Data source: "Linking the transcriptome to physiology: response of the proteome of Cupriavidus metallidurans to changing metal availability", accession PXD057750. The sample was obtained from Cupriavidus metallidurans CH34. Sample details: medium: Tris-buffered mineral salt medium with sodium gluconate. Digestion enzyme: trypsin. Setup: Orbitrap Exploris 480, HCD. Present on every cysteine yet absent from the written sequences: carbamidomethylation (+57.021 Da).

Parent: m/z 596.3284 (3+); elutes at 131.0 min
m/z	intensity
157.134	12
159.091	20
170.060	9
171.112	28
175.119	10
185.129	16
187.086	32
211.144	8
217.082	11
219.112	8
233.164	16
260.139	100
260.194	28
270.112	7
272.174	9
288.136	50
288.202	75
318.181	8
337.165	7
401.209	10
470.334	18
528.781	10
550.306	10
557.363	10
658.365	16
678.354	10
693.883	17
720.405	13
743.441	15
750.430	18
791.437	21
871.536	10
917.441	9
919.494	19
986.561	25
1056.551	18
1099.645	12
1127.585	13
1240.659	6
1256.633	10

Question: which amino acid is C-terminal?
Lysine (K).

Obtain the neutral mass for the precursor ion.
Result 1785.963 Da; calc: (m/z − 1.00728) × 3.

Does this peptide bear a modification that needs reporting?
None to report.

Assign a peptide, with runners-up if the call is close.
TWLASEIDKWSPIIK 99%

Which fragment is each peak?
mz,ion
157.134,int(LA-CO)
159.091,imm. W
185.129,int(LA)
211.144,int(PI)
217.082,int(SE)
260.139,a2
260.194,y2
288.136,b2
470.334,y4
557.363,y5
658.365,y11(2+)
693.883,y12(2+)
743.441,y6
750.430,y13(2+)
871.536,y7
986.561,y8
1099.645,y9

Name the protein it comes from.
Extra-cytoplasmic solute receptor protein (bug, Q1LGF8), residues 377 to 391.

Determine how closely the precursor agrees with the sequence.
Against the calculated m/z of 596.3295, the error is -1.8 ppm.